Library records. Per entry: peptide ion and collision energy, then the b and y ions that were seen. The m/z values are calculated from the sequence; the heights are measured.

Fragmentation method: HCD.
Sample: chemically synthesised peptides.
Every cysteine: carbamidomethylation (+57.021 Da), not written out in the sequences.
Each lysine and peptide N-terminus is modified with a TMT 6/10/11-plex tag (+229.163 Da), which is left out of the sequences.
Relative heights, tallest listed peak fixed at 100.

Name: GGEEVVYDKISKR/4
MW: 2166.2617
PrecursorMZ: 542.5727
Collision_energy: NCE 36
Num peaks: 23
175.119 29 y1
310.208 3 y3++
344.213 3 b2
363.922 100 y5+++
366.750 3 y4++
402.264 3 y6+++
456.619 6 y7+++
473.256 19 b3
489.641 9 y8+++
522.664 16 y9+++
545.379 15 y5++
565.678 4 y10+++
602.298 50 b4
602.893 10 y6++
627.700 9 y12+++
665.057 24 b12+++
684.424 37 y7++
701.367 32 b5
718.395 4 b9++
733.958 25 y8++
783.493 3 y9++
800.435 9 b6
1078.525 18 b8

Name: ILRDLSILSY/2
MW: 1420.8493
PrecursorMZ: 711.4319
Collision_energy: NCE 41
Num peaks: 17
182.081 61 y1
269.113 60 y2
343.254 27 b1
420.779 10 b5++
456.338 14 b2
464.295 100 b6++
520.837 64 b7++
577.379 40 b8++
612.439 6 b3
620.895 14 b9++
727.466 21 b4
840.550 8 b5
927.582 75 b6
966.525 4 y8
1040.667 54 b7
1079.609 14 y9
1153.751 8 b8

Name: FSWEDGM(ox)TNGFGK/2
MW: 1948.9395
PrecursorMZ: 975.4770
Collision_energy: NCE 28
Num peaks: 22
376.276 18 y1
377.239 36 b1
433.297 33 y2
464.271 26 b2
580.366 10 y3
637.387 25 y4
650.350 13 b3
751.430 19 y5
779.393 24 b4
852.478 13 y6
894.419 100 b5
951.441 7 b6
1056.535 39 y8
1098.476 3 b7
1171.562 7 y9
1300.604 4 y10
1313.567 3 b9
1370.588 1 b10
1486.683 2 y11
1517.657 2 b11
1573.715 2 y12
1574.678 2 b12

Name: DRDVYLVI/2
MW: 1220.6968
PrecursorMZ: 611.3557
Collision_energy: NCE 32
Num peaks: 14
132.102 6 y1
231.170 14 y2
345.197 3 b1
358.200 3 b4++
439.732 24 b5++
496.274 87 b6++
501.298 1 b2
545.808 100 b7++
616.325 4 b3
715.394 2 b4
877.514 4 y7
878.457 9 b5
991.541 22 b6
1090.609 6 b7